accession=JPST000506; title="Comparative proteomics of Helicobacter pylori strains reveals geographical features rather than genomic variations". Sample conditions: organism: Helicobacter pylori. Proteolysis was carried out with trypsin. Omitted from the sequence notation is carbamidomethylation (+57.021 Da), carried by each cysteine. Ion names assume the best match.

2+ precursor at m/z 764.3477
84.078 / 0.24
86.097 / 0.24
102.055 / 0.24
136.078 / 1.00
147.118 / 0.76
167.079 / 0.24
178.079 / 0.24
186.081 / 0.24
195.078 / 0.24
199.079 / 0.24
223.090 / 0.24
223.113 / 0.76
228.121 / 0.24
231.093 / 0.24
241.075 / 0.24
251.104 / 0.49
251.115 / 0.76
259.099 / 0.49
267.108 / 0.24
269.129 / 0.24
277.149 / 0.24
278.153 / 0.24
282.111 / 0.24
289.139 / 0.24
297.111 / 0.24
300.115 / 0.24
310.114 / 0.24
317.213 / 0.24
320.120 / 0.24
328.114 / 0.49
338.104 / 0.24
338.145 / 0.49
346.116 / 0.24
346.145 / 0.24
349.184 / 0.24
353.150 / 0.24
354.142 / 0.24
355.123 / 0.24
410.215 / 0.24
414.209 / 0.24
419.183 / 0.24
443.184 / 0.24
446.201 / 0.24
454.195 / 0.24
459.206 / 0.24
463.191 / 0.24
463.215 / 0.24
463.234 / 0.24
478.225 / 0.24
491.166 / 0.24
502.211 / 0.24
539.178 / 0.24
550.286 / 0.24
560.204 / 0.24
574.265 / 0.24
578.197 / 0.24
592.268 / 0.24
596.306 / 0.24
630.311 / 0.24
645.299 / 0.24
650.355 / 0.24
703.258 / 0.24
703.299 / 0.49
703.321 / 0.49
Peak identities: 147.12 y1, 278.15 y2, 349.18 y3, 463.23 y4, 592.27 y5, 410.22 y7++, 259.10 b2, 346.12 b3, 446.20 y4-NH3, 574.27 y5-H2O, 703.30 y6-NH3, 241.08 b2-H2O, 328.11 b3-H2O, 491.17 b4-H2O, 578.20 b5-H2O, 102.06 a1, 231.09 a2, 443.18 internal QENA, 84.08 Imm-K-NH3, 86.10 Imm-L/I, 136.08 Imm-Y
Potential peptides: {"EESYSIVQENAMK": "99%"}
PTMs: none | Elemental formula: C64H102N16O25S | Explained intensity: 37% | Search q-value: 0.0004 | Protein match: Adenylosuccinate lyase (purB, P56468) | Residues: 369-381 | Species: Helicobacter pylori | Observed mass: 1526.681 Da | Stretches of unproven order: Y4-I6, V7-Q8